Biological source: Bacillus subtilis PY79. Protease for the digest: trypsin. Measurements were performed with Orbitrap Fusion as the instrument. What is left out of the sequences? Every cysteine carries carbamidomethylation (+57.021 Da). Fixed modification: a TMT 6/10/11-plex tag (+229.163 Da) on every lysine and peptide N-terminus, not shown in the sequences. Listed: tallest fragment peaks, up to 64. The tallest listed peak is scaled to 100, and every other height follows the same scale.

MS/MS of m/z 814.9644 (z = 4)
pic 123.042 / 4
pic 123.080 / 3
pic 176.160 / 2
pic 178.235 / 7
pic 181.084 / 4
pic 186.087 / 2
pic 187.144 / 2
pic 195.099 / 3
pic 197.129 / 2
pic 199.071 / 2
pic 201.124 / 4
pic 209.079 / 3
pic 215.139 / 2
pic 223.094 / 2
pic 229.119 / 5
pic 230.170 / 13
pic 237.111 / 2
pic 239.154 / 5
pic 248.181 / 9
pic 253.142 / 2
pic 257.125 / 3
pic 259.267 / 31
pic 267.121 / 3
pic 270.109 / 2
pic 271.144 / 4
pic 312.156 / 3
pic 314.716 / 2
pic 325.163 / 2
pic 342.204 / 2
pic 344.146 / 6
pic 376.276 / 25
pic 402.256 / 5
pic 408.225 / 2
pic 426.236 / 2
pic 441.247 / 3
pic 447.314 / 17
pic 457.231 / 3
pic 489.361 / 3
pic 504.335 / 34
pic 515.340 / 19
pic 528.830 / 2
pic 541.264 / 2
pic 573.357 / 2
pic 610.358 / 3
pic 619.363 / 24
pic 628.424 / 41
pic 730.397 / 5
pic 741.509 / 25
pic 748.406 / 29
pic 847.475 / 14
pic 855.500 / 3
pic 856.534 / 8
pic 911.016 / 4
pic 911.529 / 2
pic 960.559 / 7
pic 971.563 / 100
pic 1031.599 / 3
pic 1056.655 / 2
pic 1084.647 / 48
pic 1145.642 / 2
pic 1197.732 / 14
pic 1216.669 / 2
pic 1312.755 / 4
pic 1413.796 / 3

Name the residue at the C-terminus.
Lysine, i.e. K.

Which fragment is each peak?
mz,ion
186.087,internal-AN
187.144,internal-TI-CO
197.129,internal-TI-H2O
201.124,internal-ID-CO
215.139,internal-TI
229.119,internal-ID
230.170,cleaved tag
257.125,internal-AAN
342.204,internal-LID
344.146,internal-IDD
376.276,y1
402.256,b2
447.314,y2
457.231,internal-LIDD
504.335,y3
515.340,b3
619.363,y4
628.424,b4
730.397,y5-H2O
741.509,b5
748.406,y5
847.475,y6
856.534,b6
960.559,y7
971.563,b7
1031.599,y8
1056.655,a8
1084.647,b8
1145.642,y9
1197.732,b9
1216.669,y10
1312.755,b10
1413.796,b11

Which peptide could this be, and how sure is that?
TAILIDDIIDTAGTITLAANALVEN[+0.9840]GAK (very strong)

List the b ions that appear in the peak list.
b2, b3, b4, b5, b6, b7, b8, b9, b10 and b11.